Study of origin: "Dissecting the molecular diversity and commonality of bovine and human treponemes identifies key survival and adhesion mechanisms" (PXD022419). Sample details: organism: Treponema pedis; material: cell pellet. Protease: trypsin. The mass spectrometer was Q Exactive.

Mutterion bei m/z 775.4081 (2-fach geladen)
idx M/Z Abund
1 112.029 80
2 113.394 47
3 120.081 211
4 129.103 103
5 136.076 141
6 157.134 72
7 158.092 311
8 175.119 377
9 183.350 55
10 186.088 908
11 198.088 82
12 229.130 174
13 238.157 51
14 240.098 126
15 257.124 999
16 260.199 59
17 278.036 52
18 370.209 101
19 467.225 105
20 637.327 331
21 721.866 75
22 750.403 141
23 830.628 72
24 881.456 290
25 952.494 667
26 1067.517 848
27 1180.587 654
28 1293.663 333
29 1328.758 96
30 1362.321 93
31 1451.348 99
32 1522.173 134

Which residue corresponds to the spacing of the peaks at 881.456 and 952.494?
Delta = 71.038; match: alanine (A) (residue mass 71.037).

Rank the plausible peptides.
NAALLDAMLGIYER [very high, 99%]

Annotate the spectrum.
175.12 = y1; 467.23 = y3; 637.33 = y5; 881.46 = y7; 952.49 = y8; 1067.52 = y9; 186.09 = b2; 257.12 = b3; 370.21 = b4; 240.10 = b3-17; 158.09 = a2; 229.13 = a3; 136.08 = imm Y

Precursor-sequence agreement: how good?
Error +3.0 ppm vs. calculated m/z 775.4058.

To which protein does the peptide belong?
Glucose-6-phosphate isomerase (pgi, S6A839, Treponema pedis), residues 312 to 325.

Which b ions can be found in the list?
b2, b3 and b4.

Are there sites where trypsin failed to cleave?
There are none.